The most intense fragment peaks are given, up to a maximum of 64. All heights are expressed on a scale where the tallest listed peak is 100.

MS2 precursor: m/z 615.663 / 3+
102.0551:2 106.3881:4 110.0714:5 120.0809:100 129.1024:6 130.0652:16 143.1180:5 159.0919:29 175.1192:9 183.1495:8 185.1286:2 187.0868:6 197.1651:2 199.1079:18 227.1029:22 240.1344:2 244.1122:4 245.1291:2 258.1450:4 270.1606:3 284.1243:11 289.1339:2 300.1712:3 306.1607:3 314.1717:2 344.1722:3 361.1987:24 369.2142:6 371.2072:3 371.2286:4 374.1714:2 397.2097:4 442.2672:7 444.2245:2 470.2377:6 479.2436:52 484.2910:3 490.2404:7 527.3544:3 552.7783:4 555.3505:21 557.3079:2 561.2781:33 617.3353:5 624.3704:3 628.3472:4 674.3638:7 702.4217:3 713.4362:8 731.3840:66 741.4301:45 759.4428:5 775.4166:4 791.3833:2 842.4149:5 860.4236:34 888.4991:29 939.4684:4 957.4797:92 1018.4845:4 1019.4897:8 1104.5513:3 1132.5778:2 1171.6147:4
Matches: {"KEIALWFPEGLAEWR": "50%", "KEIALWFPEGIAEWR": "50%"}
Measured neutral mass: 1843.967 Da
Peak labels (best match): y1 at 175.1192 | y2 at 361.1987 | y3 at 490.2404 | y4 at 561.2781 | y5 at 674.3638 | y6 at 731.3840 | y7 at 860.4236 | y8 at 957.4797 | y8^2 at 479.2436 | y9 at 1104.5513 | y9^2 at 552.7783 | b2 at 258.1450 | b3 at 371.2286 | b4 at 442.2672 | b5 at 555.3505 | b6 at 741.4301 | b7 at 888.4991 | b10 at 1171.6147 | y2-NH3 at 344.1722 | y7-H2O at 842.4149 | y8-H2O at 939.4684 | y8-H2O^2 at 470.2377 | b2-H2O at 240.1344 | a5 at 527.3544 | a6 at 713.4362 | internal IA at 185.1286 | internal PE-CO at 199.1079 | internal PE at 227.1029 | internal FP at 245.1291 | internal PEG at 284.1243 | internal LW at 300.1712 | internal EIA at 314.1717 | internal ALW at 371.2072 | internal FPE at 374.1714 | internal PEGL at 397.2097 | internal IALW at 484.2910 | imm E at 102.0551 | imm F at 120.0809 | imm W at 159.0919

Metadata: Conditions of this sample: organism: Phelipanche ramosa; material: seeds. Digestion of the proteins employed trypsin. Precursors were fragmented using HCD; instrument: Orbitrap Exploris 240.